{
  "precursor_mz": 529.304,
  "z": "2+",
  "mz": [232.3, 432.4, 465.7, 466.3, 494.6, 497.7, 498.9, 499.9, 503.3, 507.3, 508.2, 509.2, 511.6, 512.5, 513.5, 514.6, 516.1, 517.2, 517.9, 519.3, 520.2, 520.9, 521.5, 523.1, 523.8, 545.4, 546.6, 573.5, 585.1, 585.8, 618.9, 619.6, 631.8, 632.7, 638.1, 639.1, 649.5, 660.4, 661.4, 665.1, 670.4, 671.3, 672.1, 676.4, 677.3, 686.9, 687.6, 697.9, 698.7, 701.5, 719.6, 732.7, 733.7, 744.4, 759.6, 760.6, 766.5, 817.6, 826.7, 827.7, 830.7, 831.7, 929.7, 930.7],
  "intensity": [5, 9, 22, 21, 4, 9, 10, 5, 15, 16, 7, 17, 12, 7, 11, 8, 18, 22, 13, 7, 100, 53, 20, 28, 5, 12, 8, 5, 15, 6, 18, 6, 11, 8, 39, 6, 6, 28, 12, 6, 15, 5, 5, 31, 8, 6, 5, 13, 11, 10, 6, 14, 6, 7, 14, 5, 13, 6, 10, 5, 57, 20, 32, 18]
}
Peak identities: 232.3 = y2, 432.4 = y4, 545.4 = y5, 660.4 = y6, 759.6 = y7, 830.7 = y8, 929.7 = y9, 465.7 = y9^2, 513.5 = b5, 826.7 = b8, 520.2 = parent-H2O^2, 661.4 = y6 M+1, 760.6 = y7 M+1, 827.7 = b8 M+1, 831.7 = y8 M+1, 930.7 = y9 M+1
What it could be:
1) KVAVDIAEGR (99%)
Mods: none; Molecular formula: C45H80N14O15; Monoisotopic mass: 1056.5928 Da

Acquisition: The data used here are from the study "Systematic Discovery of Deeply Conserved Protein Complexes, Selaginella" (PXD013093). Sample: Selaginella moellendorffii. The sample: run type: fraction series; material: green tissue; extract: native protein extract, size exclusion chromatography; fraction: SEC fraction 23. Digestion of the proteins employed trypsin. Acquisition was done on Orbitrap Fusion Lumos. Low-resolution MS/MS; allow 0.5 m/z on fragment masses.